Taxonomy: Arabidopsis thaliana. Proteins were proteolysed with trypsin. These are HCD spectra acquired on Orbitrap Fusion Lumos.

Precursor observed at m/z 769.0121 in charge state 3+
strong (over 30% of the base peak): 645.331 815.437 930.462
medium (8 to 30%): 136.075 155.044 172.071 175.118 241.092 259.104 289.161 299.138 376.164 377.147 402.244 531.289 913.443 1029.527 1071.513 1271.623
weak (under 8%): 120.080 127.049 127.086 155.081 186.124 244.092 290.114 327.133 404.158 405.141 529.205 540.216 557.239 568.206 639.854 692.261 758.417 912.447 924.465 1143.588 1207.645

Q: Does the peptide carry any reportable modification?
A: No modifications to list.

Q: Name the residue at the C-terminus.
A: Residue: arginine (R).

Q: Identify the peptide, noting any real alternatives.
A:
* GNSYYYGNENNVDGLNELNR, 0.90

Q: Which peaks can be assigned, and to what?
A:
  136.075 Imm-Y
  155.044 b2-NH3
  172.071 b2
  175.118 y1
  241.092 b3-H2O
  244.092 int NE
  259.104 b3
  289.161 y2
  299.138 int YY-CO
  327.133 int YY
  402.244 y3
  404.158 b4-H2O
  405.141 b4-NH3
  531.289 y4
  568.206 b5-NH3
  645.331 y5
  758.417 y6
  815.437 y7
  912.447 y8-H2O
  913.443 y8-NH3
  930.462 y8
  1029.527 y9
  1143.588 y10

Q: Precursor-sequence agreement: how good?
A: Against the calculated m/z of 769.0087, the error is +4.4 ppm.

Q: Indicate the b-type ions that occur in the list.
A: b2 and b3.